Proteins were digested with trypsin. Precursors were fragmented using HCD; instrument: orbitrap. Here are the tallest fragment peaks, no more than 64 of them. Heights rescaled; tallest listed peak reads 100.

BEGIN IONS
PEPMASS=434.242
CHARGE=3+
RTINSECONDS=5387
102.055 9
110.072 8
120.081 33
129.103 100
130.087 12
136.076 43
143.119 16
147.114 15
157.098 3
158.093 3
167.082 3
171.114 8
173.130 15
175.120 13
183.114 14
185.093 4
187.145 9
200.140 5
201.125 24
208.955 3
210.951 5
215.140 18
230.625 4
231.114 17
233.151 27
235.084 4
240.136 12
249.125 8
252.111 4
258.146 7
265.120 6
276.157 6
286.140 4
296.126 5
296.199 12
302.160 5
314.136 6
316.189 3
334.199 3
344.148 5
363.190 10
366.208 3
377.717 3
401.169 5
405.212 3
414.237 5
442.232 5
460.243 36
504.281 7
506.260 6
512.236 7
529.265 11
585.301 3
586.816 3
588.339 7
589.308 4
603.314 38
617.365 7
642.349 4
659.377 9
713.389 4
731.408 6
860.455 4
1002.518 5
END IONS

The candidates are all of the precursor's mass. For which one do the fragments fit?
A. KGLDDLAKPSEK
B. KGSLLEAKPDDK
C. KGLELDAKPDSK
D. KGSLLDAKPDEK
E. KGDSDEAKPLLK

A, i.e. KGLDDLAKPSEK. b and y ions matched to peaks: 13 for A, 2 for B, 3 for C, 3 for D and 4 for E.

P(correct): 0.99
Peaks accounted for: imm(E) at 102.06, y1-H2O at 129.10, y1-NH3 at 130.09, y1 at 147.11, y4²⁺ at 230.63, y2-H2O at 258.15, y2 at 276.16, internal GLD at 286.14, internal PSE-H2O at 296.13, internal PSE at 314.14, internal LDD at 344.15, y3 at 363.19, internal GLDD at 401.17, b4 at 414.24, y4-H2O at 442.23, y4 at 460.24, b10-H2O²⁺ at 504.28, b5-NH3 at 512.24, b5 at 529.27, y11²⁺ at 586.82, y5 at 588.34, b6 at 642.35, y6 at 659.38, b7 at 713.39, y9 at 1002.52
Apparently also in the isolation window: EFYEKPTTER (3+), giving y1 at 175.12, y3 at 405.21, y4 at 506.26, y5 at 603.31, y6 at 731.41, y7 at 860.46